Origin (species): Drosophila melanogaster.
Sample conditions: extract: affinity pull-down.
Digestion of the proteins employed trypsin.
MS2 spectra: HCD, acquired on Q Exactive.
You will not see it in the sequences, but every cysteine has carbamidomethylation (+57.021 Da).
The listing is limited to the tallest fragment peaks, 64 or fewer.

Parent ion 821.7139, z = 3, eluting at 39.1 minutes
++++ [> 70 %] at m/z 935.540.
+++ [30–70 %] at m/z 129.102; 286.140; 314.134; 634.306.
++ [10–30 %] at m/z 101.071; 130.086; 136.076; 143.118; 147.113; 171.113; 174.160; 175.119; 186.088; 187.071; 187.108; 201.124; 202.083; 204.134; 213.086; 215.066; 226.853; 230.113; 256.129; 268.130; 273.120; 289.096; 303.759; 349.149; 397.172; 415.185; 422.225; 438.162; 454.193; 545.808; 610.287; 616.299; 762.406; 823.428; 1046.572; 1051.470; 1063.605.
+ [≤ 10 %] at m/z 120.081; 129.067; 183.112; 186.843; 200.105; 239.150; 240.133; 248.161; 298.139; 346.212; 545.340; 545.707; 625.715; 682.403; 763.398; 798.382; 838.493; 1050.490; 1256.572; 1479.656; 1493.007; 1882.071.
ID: (+42.01)-GDVTGLSNAQADELCQKPDSSTK (90%)
Elemental formula: C99H163N29O42S; Calculated mass: 2462.1231 Da; Explained intensity: 38%; Observed mass: 2462.120 Da; Order taken from the database: G1-D2, G5-L14, C15-Q16, P18-D19
Identified fragments: 634.31 (y(6)); 286.14 (a(3)); 129.10 (y(1)-H2O); 314.13 (b(3)); 454.19 (b(5)-H2O); 215.07 (b(2)); 397.17 (b(4)-H2O); 422.23 (y(4)); 415.19 (b(4)); 101.07 (imm(Q)); 147.11 (y(1)); 273.12 (int SNA); 187.07 (a(2)); 130.09 (y(1)-NH3); 762.41 (y(7)); 616.30 (y(6)-H2O); 1050.49 (y(9)); 248.16 (y(2))